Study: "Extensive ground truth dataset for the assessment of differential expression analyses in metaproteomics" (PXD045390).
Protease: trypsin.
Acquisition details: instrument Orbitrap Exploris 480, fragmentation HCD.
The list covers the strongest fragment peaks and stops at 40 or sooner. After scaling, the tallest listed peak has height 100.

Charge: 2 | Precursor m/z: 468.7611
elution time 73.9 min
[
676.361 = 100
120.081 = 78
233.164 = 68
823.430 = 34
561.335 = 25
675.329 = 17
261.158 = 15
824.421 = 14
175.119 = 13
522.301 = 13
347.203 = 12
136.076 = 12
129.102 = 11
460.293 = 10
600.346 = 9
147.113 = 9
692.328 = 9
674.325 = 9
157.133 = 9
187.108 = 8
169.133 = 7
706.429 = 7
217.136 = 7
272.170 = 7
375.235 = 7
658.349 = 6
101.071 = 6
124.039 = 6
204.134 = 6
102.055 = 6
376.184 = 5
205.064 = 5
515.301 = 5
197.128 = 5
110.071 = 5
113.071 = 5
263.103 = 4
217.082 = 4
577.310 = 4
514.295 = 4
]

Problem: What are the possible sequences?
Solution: LFDTIATR (99%)

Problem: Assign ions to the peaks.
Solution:
- 120.081: immonium F
- 175.119: y1+
- 217.082: internal DT
- 233.164: a2+
- 261.158: b2+
- 263.103: internal FD
- 347.203: y3+
- 376.184: b3+
- 561.335: y5+
- 658.349: y6-H2O+
- 676.361: y6+
- 823.430: y7+

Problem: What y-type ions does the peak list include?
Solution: y1, y3, y5, y6 and y7.